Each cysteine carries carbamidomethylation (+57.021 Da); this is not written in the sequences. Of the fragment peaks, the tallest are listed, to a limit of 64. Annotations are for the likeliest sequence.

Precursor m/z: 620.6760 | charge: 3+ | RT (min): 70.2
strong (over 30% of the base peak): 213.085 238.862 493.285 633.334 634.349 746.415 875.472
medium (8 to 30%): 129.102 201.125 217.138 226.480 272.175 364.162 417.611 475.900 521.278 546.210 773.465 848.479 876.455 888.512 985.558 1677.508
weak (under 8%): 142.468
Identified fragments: 773.465 (y7), 888.512 (y8 +D), 985.558 (y9 +P), 493.285 (y9²⁺), 633.334 (b5), 746.415 (b6 +I), 875.472 (b7 +E), 129.102 (y1-H2O), 201.125 (int(LS))
Rank 1: FRTIDIEPDIEALLSK
Match probability: 0.90
Mods: none; Error: +1.2 ppm; Share of listed intensity explained: 56%; Bond coverage: 5 of 15; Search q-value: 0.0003; From protein: Glutathione peroxidase 1 (Gpx1, P04041); Protein positions: 181-196; Species: Rattus norvegicus; Observed mass: 1859.006 Da

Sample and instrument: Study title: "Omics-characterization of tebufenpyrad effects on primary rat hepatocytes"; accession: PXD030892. The sample derives from Rattus norvegicus. Experimental condition: treatment: vehicle (DMSO); dose: 0 µM (1% DMSO); time: 24 h. The peptides result from digestion with trypsin. The spectra were recorded on Q Exactive.